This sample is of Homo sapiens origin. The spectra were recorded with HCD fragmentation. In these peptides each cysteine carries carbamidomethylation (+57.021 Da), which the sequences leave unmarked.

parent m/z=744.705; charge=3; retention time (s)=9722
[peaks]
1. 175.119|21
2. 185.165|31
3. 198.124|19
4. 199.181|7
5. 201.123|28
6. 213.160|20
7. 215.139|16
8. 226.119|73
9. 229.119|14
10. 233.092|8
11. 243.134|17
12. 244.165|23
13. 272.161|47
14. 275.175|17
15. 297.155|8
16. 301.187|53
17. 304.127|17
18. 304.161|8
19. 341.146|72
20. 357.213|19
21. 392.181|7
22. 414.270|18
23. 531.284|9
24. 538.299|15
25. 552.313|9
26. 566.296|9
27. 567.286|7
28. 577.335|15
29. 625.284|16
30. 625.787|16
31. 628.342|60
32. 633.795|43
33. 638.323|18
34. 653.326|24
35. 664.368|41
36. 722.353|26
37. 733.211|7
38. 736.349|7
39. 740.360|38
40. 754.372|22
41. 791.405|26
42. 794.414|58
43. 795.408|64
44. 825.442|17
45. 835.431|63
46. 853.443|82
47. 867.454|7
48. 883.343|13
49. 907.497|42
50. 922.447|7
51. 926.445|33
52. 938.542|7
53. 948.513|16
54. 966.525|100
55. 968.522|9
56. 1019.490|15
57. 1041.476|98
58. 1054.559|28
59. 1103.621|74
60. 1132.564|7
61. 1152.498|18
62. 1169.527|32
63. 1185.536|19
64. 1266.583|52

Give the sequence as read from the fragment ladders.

Precursor at m/z 744.705 and 3+, hence neutral mass 2231.093 Da.

y series, C-terminal end first, starting from the mass of water plus a proton (19.018):
y2 244.165: +225.147 = a gap that fits K + P (order open)
y3 301.187: +57.022 = G
y4 414.270: +113.083 = L/I
y5 577.335: +163.065 = Y
y6 664.368: +87.033 = S
y7 795.408: +131.040 = M
y8 926.445: +131.037 = M
y9 1041.476: +115.031 = D
y10 1169.527: +128.051 = Q
y11 1266.583: +97.056 = P
Gap between the last y ion and the whole peptide (MH+): 965.52 = a gap of unknown composition

The b series goes from the N-terminus, and its starting value is a proton (1.007):
b2 213.160: +212.153 = a gap that fits L/I + V (order open)
b? 566.296: +353.136 = a gap of unknown composition
b? 653.326: +87.030 = S
b? 740.360: +87.034 = S
b? 853.443: +113.083 = L/I
b? 966.525: +113.082 = L/I

Reading, N- to C-terminus: <gap 212.153><gap 353.136>SSLLPQDMMSYLG<gap 225.147> (unresolved stretches are given as masses). Each L may be isoleucine.

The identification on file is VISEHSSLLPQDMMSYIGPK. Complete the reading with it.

VI accounts for the 212.153 gap (calc. 212.152).
SEH accounts for the 353.136 gap (calc. 353.134).
PK accounts for the 225.147 gap (calc. 225.148).
Whole peptide: calculated 2231.097 Da, measured 2231.093.

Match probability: 99%
Ions assigned:
244.165  y2
301.187  y3
414.270  y4
577.335  y5
664.368  y6
795.408  y7
926.445  y8
1041.476  y9
1169.527  y10
1266.583  y11
633.795  y11²⁺
213.160  b2
566.296  b5
653.326  b6
740.360  b7
853.443  b8
966.525  b9
1152.498  y10-NH3
625.284  y11-NH3²⁺
722.353  b7-H2O
835.431  b8-H2O
948.513  b9-H2O
185.165  a2
538.299  a5
825.442  a8
198.124  internal-PQ-CO
201.123  internal-IS
226.119  internal-PQ
341.146  internal-PQD
625.787  y11-NH3²⁺+i